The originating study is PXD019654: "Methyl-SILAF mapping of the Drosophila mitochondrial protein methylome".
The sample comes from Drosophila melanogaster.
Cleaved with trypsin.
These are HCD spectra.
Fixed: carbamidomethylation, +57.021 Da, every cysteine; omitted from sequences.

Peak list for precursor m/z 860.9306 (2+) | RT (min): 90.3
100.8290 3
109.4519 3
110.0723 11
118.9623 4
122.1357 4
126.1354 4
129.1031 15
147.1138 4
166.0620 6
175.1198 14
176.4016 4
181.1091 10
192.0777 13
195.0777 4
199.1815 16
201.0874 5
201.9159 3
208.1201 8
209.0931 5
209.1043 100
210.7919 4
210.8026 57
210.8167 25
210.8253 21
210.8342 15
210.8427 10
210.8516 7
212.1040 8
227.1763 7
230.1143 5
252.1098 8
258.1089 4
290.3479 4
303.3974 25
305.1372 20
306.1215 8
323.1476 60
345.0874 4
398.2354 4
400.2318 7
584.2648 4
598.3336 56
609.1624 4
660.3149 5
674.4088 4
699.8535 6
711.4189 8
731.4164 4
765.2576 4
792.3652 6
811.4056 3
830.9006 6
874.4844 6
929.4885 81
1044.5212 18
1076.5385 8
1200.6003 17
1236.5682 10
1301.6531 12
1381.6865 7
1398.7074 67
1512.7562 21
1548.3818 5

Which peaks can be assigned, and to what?
* 175.1198 = y1+
* 929.4885 = y7+
* 1044.5212 = y8+
* 1200.6003 = y10+
* 1301.6531 = y11+
* 1398.7074 = y12+
* 699.8535 = y12++
* 1512.7562 = y13+
* 209.1043 = b2+
* 323.1476 = b3+
* 792.3652 = b8+
* 1381.6865 = y12-NH3+
* 305.1372 = b3-H2O+
* 306.1215 = b3-NH3+
* 660.3149 = b7-NH3+
* 181.1091 = a2+
* 212.1040 = int NP
* 230.1143 = int EQ-CO
* 252.1098 = int HN
* 258.1089 = int EQ
* 110.0723 = imm H

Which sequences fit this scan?
AHNPTGVDPTLEQWR
Estimated confidence: firm, 99%
Other candidates: none